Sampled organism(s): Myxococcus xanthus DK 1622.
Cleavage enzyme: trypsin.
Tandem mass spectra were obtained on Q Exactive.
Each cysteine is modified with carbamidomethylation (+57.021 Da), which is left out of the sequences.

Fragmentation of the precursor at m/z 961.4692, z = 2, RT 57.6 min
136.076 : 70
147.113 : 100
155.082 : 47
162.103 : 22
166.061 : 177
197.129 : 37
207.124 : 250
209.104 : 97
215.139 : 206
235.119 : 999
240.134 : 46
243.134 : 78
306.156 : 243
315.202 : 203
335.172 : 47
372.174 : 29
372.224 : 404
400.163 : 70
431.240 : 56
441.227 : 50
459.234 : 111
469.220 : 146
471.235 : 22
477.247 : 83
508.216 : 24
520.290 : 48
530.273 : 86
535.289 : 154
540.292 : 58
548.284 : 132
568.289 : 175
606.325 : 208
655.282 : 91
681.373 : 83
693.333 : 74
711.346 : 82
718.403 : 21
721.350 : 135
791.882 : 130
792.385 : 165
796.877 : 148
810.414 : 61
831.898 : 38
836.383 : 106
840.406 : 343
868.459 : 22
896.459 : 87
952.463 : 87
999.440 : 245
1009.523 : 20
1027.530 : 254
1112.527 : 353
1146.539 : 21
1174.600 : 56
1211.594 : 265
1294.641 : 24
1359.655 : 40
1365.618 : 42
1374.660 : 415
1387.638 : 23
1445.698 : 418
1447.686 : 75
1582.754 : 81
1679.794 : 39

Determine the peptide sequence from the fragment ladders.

Precursor (2+) at m/z 961.4692: neutral mass 1920.924 Da.

The y ladder begins at 19.018 (water plus a proton) and is read from the C-terminus:
y1 147.113: +128.095 = K
y3 315.202: +168.089 = a gap consistent with A + P
y4 372.224: +57.022 = G
y5 535.289: +163.065 = Y
y6 606.325: +71.036 = A
y7 721.350: +115.025 = D
y8 836.383: +115.033 = D
y9 999.440: +163.057 = Y
y10 1112.527: +113.087 = L/I
y11 1211.594: +99.067 = V
y12 1374.660: +163.066 = Y
y13 1445.698: +71.038 = A
y14 1582.754: +137.056 = H
y15 1679.794: +97.040 = P
From the last y ion to the whole peptide (MH+): 242.14 = a gap consistent with E + L/I, or K + N

b ladder, starting at 1.007 for a proton, read from the N-terminus:
b2 243.134: +242.127 = a gap consistent with E + L/I, or K + N
b4 477.247: +234.113 = a gap consistent with A + Y, or F + S, or H + P
b5 548.284: +71.037 = A
b6 711.346: +163.062 = Y
b7 810.414: +99.068 = V

Result: [242.127 Da]PHAYVLYDDAYG[168.089 Da]K, incomplete where a mass is shown. L = Leu or Ile.

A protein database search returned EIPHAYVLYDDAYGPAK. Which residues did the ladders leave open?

242.127 = EI (calculated 242.127)
168.089 = PA (calculated 168.090)
Whole peptide: calculated 1920.926 Da, measured 1920.924.

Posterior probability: 0.99
Matched peaks: {"Imm-Y": 136.076, "y1": 147.113, "internal GP": 155.082, "internal PH-CO": 207.124, "internal HA": 209.104, "a2": 215.139, "internal PH": 235.119, "b2": 243.134, "internal PHA": 306.156, "y3": 315.202, "y4": 372.224, "b4-H2O": 459.234, "internal PHAY": 469.220, "internal HAYV": 471.235, "b4": 477.247, "a5": 520.290, "b5-H2O": 530.273, "y5": 535.289, "b5": 548.284, "internal PHAYV": 568.289, "y6": 606.325, "internal PHAYVL": 681.373, "b6-H2O": 693.333, "b6": 711.346, "y7": 721.350, "y14 2+": 791.882, "y14 2+ 13C": 792.385, "b7": 810.414, "y15-NH3 2+": 831.898, "y8": 836.383, "y15 2+": 840.406, "precursor-H2O 2+": 952.463, "y9": 999.440, "y10": 1112.527, "y11": 1211.594, "y12": 1374.660, "y13": 1445.698, "y14": 1582.754, "y15": 1679.794}